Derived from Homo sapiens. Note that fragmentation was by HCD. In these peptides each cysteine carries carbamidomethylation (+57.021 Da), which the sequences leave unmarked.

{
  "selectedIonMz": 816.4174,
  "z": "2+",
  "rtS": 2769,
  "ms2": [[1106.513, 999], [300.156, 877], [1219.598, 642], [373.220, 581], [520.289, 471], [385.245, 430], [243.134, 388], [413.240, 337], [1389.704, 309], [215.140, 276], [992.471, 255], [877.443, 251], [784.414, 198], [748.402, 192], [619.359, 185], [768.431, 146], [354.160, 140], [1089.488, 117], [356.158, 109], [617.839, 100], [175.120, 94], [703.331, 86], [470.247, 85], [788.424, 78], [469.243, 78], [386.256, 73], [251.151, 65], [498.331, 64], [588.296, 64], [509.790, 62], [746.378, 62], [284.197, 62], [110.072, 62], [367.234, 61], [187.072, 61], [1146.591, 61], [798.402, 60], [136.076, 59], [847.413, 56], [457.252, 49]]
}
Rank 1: IEGLINDEEVFPTR, probability 99%
Modifications: none
Formula: C72H114N18O25
Precursor mass error: -0.0 ppm
Protein: MOB kinase activator 3C (MOB3C, Q70IA8)
Organism: Homo sapiens
Order not shown by the fragments: I1-E2, P12-T13
Annotation: y1 at 175.120; internal EG at 187.072; a2 at 215.140; b2 at 243.134; internal GLI at 284.197; b3 at 300.156; y3 at 373.220; a4 at 385.245; b4 at 413.240; y4 at 520.289; y5 at 619.359; y6 at 748.402; y7 at 877.443; y8 at 992.471; y9-17 at 1089.488; y9 at 1106.513; y10 at 1219.598; y12 at 1389.704